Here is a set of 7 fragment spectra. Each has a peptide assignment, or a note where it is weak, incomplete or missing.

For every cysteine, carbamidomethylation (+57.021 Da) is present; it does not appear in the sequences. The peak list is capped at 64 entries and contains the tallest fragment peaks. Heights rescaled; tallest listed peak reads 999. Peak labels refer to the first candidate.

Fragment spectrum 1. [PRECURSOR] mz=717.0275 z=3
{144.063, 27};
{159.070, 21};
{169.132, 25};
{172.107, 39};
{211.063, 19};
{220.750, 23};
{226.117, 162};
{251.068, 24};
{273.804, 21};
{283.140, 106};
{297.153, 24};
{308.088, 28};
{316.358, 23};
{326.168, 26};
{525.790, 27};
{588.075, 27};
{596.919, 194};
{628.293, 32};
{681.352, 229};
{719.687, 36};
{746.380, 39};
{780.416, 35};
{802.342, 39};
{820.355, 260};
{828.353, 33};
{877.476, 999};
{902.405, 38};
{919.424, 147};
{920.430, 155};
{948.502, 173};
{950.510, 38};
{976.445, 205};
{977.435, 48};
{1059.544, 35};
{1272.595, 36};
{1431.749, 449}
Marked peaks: y6 at 681.352 | y7 at 780.416 | y8 at 877.476 | y9 at 948.502 | b7 at 820.355 | b8 at 919.424 | b9 at 976.445 | b12 at 1272.595 | y10-NH3 at 1059.544 | b7-H2O at 802.342 | b8-NH3 at 902.405 | b12-NH3++ at 628.293 | PQ internal at 226.117 | GPQ internal at 283.140 | PQA internal at 297.153 | b8 isotope at 920.430
ID: ESGRFQDVGPQAPVGSVYQK (90%)
Mods: none; Protein match: Drebrin-like protein (DBNL, Q9UJU6); Protein positions: 145-164

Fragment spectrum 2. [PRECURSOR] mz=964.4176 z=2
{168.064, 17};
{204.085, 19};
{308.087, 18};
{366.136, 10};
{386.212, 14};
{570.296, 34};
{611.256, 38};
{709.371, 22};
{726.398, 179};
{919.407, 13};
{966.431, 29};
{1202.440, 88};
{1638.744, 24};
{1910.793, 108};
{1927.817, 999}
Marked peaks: y4 at 386.212 | y7 at 726.398 | y16 at 1638.744 | b11 at 1202.440 | y7-NH3 at 709.371 | prec at 1927.817 | PGHFGD internal at 611.256
ID: CEACAPGHFGDPSRPGGR (60%)

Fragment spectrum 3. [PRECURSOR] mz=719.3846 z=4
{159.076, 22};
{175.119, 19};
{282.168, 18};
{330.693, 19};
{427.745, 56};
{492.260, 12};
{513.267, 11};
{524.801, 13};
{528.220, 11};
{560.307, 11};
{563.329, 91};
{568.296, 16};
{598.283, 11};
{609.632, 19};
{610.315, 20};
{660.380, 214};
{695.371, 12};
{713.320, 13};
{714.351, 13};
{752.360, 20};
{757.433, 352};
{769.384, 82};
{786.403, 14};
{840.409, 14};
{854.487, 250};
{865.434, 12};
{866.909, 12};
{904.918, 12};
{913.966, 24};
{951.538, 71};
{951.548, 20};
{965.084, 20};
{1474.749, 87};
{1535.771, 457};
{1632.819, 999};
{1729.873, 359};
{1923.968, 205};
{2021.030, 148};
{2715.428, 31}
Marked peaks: y1 at 175.119 | y5 at 563.329 | y5++ at 282.168 | y6 at 660.380 | y6++ at 330.693 | y7 at 757.433 | y8 at 854.487 | y8++ at 427.745 | y9 at 951.538 | y10++ at 524.801 | b2 at 159.076 | b15 at 1535.771 | b16 at 1632.819 | b17 at 1729.873 | b17++ at 865.434 | b18++ at 913.966 | b19 at 1923.968 | b20 at 2021.030
ID: SAGAENPRPFSPPRAPPPPPPPPPPPPR (90%)
Mods: none; Protein match: Isoform 2 of Synaptopodin (SYNPO, Q8N3V7-2); Protein positions: 774-801

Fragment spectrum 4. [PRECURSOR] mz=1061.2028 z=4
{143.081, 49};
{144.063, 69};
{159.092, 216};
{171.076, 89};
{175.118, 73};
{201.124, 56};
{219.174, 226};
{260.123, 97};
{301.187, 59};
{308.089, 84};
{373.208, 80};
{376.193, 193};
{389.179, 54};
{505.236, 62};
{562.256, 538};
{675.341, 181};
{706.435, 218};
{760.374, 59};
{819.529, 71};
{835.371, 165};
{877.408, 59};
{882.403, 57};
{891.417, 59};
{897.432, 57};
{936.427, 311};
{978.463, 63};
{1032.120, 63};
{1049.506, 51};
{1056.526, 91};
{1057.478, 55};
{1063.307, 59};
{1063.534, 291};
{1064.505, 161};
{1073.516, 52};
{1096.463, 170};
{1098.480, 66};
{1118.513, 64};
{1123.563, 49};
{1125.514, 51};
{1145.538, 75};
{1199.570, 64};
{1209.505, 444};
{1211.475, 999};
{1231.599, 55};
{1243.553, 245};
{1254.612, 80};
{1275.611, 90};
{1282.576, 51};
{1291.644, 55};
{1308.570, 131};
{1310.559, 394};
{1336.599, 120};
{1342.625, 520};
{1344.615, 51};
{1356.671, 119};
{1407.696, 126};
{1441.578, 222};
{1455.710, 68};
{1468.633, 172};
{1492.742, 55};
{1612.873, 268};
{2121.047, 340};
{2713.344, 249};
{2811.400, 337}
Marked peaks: y1 at 175.118 | y4 at 376.193 | y5 at 505.236 | y6 at 562.256 | y7 at 675.341 | y8 at 835.371 | y9 at 936.427 | y10 at 1096.463 | y11 at 1211.475 | y12 at 1310.559 | y13 at 1441.578 | b11 at 1209.505 | b12 at 1308.570 | AA internal at 143.081 | PYQ internal at 389.179 | W immonium at 159.092
ID: CFDHAAGTSYVVGETWEKPYQGWMMVDCTCLGEGSGR (90%)
Mods: only the fixed ones; Protein match: Fibronectin (FN1, P02751); Protein positions: 186-222

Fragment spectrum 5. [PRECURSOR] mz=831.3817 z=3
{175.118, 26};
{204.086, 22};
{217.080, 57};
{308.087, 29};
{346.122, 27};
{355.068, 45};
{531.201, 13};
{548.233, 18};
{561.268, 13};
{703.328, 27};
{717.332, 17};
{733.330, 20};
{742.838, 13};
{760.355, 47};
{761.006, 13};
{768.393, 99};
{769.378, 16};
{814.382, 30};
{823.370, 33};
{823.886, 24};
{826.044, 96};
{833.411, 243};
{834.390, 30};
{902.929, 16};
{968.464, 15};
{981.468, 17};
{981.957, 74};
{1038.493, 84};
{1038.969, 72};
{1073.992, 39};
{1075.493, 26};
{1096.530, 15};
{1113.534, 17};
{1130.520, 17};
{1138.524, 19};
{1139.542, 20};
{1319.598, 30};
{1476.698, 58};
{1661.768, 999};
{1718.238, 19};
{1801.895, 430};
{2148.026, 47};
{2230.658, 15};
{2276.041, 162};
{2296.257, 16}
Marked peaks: y1 at 175.118 | y11 at 1319.598 | y15 at 1801.895 | y16++ at 981.468 | y17++ at 1038.493 | y19 at 2276.041 | y19++ at 1138.524 | b2 at 217.080 | b3 at 346.122 | b5 at 531.201 | y9-H2O at 1075.493
ID: TDEANCPTKRPEEVCGPTQFR (90%)
Mods: only the fixed ones; Protein match: Basement membrane-specific heparan sulfate proteoglycan core protein (HSPG2, P98160); Protein positions: 354-374

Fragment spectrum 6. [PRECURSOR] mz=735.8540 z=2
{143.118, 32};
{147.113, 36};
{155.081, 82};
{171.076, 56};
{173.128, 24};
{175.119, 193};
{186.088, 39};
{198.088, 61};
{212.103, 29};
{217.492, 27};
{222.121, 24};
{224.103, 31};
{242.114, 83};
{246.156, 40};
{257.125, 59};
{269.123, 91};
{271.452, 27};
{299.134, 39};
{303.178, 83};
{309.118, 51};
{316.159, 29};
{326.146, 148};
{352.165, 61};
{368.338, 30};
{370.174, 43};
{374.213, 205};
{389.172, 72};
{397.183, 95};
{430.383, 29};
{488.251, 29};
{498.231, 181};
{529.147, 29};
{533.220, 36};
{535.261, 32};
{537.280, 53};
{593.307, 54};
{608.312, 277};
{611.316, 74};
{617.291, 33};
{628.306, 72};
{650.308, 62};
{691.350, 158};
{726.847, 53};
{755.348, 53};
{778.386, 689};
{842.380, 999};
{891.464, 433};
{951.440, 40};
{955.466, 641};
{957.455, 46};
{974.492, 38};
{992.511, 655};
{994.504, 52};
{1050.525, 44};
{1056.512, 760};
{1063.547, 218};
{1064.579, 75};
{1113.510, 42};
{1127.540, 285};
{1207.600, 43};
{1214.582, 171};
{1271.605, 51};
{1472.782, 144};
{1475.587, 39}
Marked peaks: y1 at 175.119 | y2 at 246.156 | y3 at 303.178 | y4 at 374.213 | y5 at 537.280 | y6 at 608.312 | y7 at 755.348 | y8 at 842.380 | y9 at 955.466 | y10 at 1056.512 | y11 at 1127.540 | y12 at 1214.582 | y13 at 1271.605 | b4 at 257.125 | y7-CH4SO at 691.350 | y8-CH4SO at 778.386 | y9-CH4SO at 891.464 | y10-CH4SO at 992.511 | y11-CH4SO at 1063.547 | y13-CH4SO at 1207.600 | b5-H2O at 326.146 | b6-H2O at 397.183 | b7-H2O at 498.231 | b8-H2O at 611.316 | prec-H2O++ at 726.847 | GAG internal at 186.088
ID: AGAGSATLSM(+15.99)AYAGAR (99%)
Mods: oxidation on M10; Protein match: Malate dehydrogenase, mitochondrial (MDH2, P40926); Protein positions: 242-257

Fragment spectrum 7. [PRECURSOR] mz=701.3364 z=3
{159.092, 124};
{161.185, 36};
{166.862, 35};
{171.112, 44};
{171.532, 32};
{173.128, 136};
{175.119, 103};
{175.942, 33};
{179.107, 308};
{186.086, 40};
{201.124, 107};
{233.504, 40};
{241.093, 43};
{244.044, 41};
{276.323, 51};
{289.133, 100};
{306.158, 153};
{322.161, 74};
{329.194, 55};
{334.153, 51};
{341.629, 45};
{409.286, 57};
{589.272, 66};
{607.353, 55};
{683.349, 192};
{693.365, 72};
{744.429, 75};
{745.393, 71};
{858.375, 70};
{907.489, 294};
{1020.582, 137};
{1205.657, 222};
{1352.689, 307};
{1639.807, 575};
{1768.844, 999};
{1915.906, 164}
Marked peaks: y1 at 175.119 | y3 at 329.194 | y7 at 683.349 | y13 at 1352.689 | y16 at 1639.807 | y17 at 1768.844 | y18 at 1915.906 | b2 at 334.153 | a2 at 306.158 | W immonium at 159.092
ID: WFEATDSRTPEVPAGEGPR (90%)
Mods: none; Protein match: TRIO and F-actin-binding protein (TRIOBP, Q9H2D6); Protein positions: 1989-2007

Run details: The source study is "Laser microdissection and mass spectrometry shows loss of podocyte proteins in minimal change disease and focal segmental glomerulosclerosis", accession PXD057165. The biological material was derived from Homo sapiens. Digested with trypsin. Acquired on Q Exactive.